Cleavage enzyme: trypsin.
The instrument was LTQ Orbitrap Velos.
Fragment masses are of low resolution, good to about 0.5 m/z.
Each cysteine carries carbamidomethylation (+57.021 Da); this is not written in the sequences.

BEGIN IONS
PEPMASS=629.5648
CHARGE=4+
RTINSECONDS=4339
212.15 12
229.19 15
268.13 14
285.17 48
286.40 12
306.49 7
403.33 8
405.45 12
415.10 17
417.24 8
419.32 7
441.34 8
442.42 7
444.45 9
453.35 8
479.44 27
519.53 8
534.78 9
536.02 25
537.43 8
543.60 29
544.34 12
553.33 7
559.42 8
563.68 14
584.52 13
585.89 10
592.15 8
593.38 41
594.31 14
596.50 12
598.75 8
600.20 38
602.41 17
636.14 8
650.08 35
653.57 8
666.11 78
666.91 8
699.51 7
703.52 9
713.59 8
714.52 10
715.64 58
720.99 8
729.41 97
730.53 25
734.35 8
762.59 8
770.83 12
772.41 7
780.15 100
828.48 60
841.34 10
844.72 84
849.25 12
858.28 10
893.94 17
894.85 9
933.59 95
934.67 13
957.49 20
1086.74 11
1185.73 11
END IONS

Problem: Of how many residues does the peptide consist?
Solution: The peptide has 20 residues.

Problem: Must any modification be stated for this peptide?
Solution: Nope.

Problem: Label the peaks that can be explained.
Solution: b2-NH3 268.13, b2 285.17, b6++ 415.10, y11+++ 444.45, b7++ 479.44, y9++ 536.02, y5 559.42, y14+++ 563.68, b9++ 593.38, y15+++ 596.50, b14+++ 598.75, b4 600.20, b10++ 650.08, y11++ 666.11, b11-H2O++ 714.52, y12++ 715.64, b5 729.41, b5 M+1 730.53, y13++ 780.15, b6 828.48, y14++ 844.72, y15++ 893.94, y8 933.59, y8 M+1 934.67, b7 957.49

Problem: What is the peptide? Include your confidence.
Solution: RQEWEVEEVLFHPNYNLNAK
Confidence: 99%

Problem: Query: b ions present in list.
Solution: b2, b4, b5, b6, b7, b9, b10 and b14.

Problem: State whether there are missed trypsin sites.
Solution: Yes, 1: after R1.